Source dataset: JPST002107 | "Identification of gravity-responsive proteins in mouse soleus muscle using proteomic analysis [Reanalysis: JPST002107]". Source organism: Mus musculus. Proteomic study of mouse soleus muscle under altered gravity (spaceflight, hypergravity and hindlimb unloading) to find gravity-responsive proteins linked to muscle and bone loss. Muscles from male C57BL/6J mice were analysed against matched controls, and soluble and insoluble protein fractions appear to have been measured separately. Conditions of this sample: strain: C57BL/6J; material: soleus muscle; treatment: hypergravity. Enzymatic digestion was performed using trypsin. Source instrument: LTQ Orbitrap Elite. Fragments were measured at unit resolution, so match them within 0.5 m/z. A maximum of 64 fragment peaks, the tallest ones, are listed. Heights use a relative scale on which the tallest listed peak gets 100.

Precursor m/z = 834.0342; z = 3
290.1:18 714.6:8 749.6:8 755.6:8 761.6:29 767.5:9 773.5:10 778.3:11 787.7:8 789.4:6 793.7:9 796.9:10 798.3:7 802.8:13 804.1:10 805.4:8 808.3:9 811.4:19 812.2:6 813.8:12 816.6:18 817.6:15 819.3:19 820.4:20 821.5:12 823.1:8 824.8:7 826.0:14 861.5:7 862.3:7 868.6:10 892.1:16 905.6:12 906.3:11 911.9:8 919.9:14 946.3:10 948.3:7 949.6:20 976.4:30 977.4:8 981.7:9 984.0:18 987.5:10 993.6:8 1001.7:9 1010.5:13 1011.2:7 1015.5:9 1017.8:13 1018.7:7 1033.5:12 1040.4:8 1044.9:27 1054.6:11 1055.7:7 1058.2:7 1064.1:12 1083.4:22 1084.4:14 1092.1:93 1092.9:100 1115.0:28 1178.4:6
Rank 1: (+57.02)-FIYENHPDVFSDSSMDHFQK
Match probability: 35%
Neutral mass: 2499.081 Da
Assignments: a2 (290.1) | y12^2 (714.6) | b12^2 (761.6) | y6 (805.4) | y14^2 (820.4) | b6 (861.5) | y16^2 (946.3) | y17^2 (1010.5) | y18^2 (1092.1)